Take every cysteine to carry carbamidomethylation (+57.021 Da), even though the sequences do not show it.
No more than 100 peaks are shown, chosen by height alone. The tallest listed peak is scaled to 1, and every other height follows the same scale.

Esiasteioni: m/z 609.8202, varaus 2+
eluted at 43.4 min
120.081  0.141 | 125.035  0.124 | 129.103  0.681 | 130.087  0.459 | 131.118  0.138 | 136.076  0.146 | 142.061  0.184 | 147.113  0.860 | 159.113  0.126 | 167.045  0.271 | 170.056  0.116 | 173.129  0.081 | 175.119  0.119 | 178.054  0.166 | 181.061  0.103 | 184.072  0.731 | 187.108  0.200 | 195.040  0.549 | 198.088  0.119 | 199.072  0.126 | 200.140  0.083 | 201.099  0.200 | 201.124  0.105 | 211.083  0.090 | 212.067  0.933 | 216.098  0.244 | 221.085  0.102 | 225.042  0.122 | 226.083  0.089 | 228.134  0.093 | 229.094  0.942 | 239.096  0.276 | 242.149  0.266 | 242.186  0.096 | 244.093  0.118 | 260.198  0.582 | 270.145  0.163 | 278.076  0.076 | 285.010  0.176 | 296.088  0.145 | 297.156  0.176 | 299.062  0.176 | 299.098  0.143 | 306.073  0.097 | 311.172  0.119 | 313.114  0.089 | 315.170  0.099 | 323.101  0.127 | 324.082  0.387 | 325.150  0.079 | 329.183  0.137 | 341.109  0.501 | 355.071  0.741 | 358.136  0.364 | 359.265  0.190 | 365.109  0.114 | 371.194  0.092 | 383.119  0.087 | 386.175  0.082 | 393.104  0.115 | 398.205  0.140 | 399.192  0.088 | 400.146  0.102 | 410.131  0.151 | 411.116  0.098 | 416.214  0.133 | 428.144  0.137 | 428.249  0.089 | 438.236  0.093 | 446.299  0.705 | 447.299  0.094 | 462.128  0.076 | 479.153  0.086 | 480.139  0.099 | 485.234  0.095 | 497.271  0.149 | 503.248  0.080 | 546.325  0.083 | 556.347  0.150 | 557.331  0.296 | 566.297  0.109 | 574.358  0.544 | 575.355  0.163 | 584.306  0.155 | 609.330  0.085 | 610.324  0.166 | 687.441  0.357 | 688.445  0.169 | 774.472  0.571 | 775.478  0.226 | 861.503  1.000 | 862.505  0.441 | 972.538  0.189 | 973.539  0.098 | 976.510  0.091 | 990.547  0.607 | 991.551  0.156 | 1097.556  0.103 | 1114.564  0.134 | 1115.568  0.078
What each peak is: 147.11 is y1, 260.20 is y2, 359.27 is y3, 446.30 is y4, 574.36 is y5, 687.44 is y6, 774.47 is y7, 861.50 is y8, 990.55 is y9, 229.09 is b2, 358.14 is b3, 129.10 is y1-H2O, 130.09 is y1-NH3, 242.19 is y2-H2O, 556.35 is y5-H2O, 557.33 is y5-NH3, 972.54 is y9-H2O, 211.08 is b2-H2O, 212.07 is b2-NH3, 341.11 is b3-NH3, 428.14 is b4-NH3, 201.10 is a2, 159.11 is int(SV-CO), 173.13 is int(SI-CO), 187.11 is int(SV), 198.09 is int(QS-H2O), 201.12 is int(SI), 216.10 is int(QS), 226.08 is int(NE-H2O), 242.15 is int(IQ), 244.09 is int(NE), 311.17 is int(SIQ-H2O), 329.18 is int(SIQ), 416.21 is int(SSIQ), 428.25 is int(IQSV), 447.30 is y4 M+1, 688.45 is y6 M+1, 775.48 is y7 M+1, 862.51 is y8 M+1, 973.54 is y9-H2O M+1, 991.55 is y9 M+1
Proposed sequence: NNESSIQSVIK 99%
Modified residues: none | Calculated mass: 1217.6252 Da | Precursor error: +0.5 ppm | Share of listed intensity explained: 59% | Backbone bonds with an ion: 9 of 10 | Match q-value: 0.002 | Neutral mass: 1217.626 Da | Cleavage: one end was not made by the enzyme | Order taken from the database: none

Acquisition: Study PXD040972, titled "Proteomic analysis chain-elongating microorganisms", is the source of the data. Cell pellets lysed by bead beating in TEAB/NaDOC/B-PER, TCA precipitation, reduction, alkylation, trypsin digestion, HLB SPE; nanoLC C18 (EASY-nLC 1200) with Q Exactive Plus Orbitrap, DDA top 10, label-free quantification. enzyme=trypsin. Which fragmentation method? HCD.